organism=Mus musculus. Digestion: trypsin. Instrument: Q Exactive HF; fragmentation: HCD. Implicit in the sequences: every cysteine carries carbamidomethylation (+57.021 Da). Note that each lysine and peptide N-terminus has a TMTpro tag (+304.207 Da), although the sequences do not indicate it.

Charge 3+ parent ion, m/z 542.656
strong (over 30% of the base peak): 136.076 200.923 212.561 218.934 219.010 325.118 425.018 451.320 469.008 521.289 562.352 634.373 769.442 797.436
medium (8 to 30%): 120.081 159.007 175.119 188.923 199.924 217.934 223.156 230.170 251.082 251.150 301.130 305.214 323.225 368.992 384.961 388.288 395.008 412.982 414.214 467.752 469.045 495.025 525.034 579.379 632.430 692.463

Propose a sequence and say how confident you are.
1. TDLYHLQK (confidence 99%)

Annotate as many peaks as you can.
797.436 b4, 521.289 b2, 634.373 b3, 451.320 y1, 136.076 immonium Y, 562.352 y2-17, 769.442 a4, 579.379 y2, 305.214 cleaved tag, 692.463 y3, 467.752 b5^2, 414.214 int LYH

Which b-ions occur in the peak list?
b2, b3, b4 and b5.